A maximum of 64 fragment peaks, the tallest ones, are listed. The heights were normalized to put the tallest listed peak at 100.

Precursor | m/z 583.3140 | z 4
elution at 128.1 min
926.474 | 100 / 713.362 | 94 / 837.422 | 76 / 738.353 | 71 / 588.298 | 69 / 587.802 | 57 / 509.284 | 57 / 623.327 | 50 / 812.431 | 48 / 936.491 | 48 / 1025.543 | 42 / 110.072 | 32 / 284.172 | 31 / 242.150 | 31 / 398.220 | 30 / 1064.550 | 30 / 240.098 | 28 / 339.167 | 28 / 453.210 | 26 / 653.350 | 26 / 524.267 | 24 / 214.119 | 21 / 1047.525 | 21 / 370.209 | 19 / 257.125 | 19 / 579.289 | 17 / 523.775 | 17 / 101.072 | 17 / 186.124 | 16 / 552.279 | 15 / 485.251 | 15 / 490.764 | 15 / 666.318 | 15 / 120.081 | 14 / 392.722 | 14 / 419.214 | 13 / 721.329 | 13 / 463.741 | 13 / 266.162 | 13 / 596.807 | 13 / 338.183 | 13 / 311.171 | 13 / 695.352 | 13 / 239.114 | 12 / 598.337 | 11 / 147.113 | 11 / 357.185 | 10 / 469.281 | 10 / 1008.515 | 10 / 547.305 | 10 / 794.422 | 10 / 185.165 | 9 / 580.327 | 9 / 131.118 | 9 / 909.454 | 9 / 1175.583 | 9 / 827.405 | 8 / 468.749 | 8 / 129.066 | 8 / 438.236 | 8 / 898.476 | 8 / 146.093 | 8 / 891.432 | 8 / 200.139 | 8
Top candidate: FIHSLDVNVIQQVVDNPQHK
Certainty: very high
Elemental formula: C104H164N30O31
Calculated monoisotopic mass: 2329.2179 Da
Mass error: +3.9 ppm
Share of listed intensity explained: 85%
Bonds covered: 16 of 19
Precursor neutral mass: 2329.227 Da
Peak identities: imm. Q at 101.072, imm. H at 110.072, imm. F at 120.081, y1 at 147.113, int. VN-CO at 186.124, int. VN at 214.119, int. IQ at 242.150, int. QQ at 257.125, y2-H2O at 266.162, y2 at 284.172, int. IHS at 338.183, b6^2 at 357.185, int. IQQ at 370.209, b3 at 398.220, y7^2 at 419.214, int. HSLD at 453.210, b8^2 at 463.741, y8^2 at 468.749, int. VIQQ at 469.281, b4 at 485.251, y4 at 509.284, y9-H2O^2 at 523.775, y9-NH3^2 at 524.267, b5-H2O at 580.327, y10-H2O^2 at 587.802, y10-NH3^2 at 588.298, y10^2 at 596.807, b5 at 598.337, y5 at 623.327, y11^2 at 653.350, b6-H2O at 695.352, b6 at 713.362, y6-NH3 at 721.329, y6 at 738.353, b7-H2O at 794.422, b7 at 812.431, y7 at 837.422, a8 at 898.476, b8-NH3 at 909.454, b8 at 926.474, y8 at 936.491, b9-NH3 at 1008.515, b9 at 1025.543, y9-NH3 at 1047.525, y9 at 1064.550, y10-NH3 at 1175.583

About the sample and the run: The sample derives from Homo sapiens. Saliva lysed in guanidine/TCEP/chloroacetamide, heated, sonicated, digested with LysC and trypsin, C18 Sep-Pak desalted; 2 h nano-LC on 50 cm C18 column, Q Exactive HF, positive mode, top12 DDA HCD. The sample: material: stimulated saliva; extract: LysC and trypsin digest; method: nano-LC C18 reversed phase, Q Exactive HF, top12 DDA HCD. Method used for fragmentation: HCD.